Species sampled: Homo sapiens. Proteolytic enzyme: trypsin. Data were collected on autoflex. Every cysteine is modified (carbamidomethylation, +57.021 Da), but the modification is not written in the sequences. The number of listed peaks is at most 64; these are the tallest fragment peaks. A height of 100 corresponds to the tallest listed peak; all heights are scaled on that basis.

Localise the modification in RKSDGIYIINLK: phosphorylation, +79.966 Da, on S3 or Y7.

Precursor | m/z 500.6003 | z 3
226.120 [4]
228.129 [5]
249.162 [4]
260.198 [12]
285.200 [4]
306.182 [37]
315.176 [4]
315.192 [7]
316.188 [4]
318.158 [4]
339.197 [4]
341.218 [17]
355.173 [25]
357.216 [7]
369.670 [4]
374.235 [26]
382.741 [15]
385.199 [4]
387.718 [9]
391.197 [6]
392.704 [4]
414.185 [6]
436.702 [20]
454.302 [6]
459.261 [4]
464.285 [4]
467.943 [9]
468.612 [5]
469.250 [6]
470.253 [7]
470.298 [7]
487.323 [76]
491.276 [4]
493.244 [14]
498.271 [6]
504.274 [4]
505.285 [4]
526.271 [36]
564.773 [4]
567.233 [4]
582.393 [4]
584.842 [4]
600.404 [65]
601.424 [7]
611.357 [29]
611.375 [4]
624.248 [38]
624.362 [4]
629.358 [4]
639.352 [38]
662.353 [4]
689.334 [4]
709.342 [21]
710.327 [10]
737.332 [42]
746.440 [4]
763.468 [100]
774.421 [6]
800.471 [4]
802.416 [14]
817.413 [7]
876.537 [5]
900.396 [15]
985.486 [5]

The site of modification is S3; the peptide is RKS(+79.97)DGIYIINLK. S3 accounts for b5 at 624.248, b6 at 737.332 and y6 at 763.468, which Y7 cannot do.

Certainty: confident
Peak annotations: 260.198 (y2), 374.235 (y3), 487.323 (y4), 600.404 (y5), 763.468 (y6), 285.200 (b2), 567.233 (b4), 624.248 (b5), 737.332 (b6), 900.396 (b7), 357.216 (y3-NH3), 470.298 (y4-NH3), 746.440 (y6-NH3), 469.250 (b4-H3PO4), 526.271 (b5-H3PO4), 639.352 (b6-H3PO4), 802.416 (b7-H3PO4), 709.342 (a6), 467.943 (prec-H3PO4 3+), 341.218 (int IIN), 454.302 (int IINL)